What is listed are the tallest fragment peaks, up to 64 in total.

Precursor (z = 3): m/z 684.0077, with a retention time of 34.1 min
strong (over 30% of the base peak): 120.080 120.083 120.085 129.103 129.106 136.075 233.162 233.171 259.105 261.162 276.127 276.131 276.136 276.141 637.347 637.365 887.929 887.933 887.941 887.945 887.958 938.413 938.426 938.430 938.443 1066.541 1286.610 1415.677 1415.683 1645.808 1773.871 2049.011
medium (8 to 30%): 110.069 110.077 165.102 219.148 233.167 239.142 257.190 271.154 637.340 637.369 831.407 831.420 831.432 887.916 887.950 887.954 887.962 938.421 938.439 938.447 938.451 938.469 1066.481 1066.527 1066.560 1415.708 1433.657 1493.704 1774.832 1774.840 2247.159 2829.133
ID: FQLFVEGYKDADYWLR [0.99]
Theoretical neutral mass: 2048.9996 Da
Mass error: +0.8 ppm
Bonds covered: 8 of 15
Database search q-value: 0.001
Measured neutral mass: 2049.001 Da
Residues whose order the peaks leave open: F1-Q2, F4-V5, G7-Y8, D10-D12, Y13-L15
Fragment annotation: F immonium = 120.080, Y immonium = 136.075, b2-17 = 259.105, b2 = 276.136, y4 = 637.347, y13^2 = 831.407, y14^2 = 887.945, y7 = 938.439, b15^2 = 938.451, y8 = 1066.527, y10 = 1286.610, y11 = 1415.677, y14 = 1774.840

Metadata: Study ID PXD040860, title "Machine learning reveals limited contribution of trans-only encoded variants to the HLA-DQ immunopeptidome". Sample origin: Homo sapiens. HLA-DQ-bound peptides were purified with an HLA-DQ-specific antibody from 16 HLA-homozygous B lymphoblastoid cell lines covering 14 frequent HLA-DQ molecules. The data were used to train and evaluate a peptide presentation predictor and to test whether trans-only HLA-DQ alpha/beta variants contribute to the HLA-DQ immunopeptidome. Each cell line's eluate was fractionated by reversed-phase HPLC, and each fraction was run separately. Recorded for this sample: run type: fraction series; strain: IHW09004; material: HLA-homozygous B lymphoblastoid cells; medium: RPMI with 15% fetal bovine serum and sodium pyruvate; extract: HLA-DQ-bound peptides (SPVL3 antibody affinity eluate); fraction: RP-HPLC fraction 26. Keep in mind that nobody digested this sample with a protease before measuring it. The peptides were measured on TripleTOF 5600.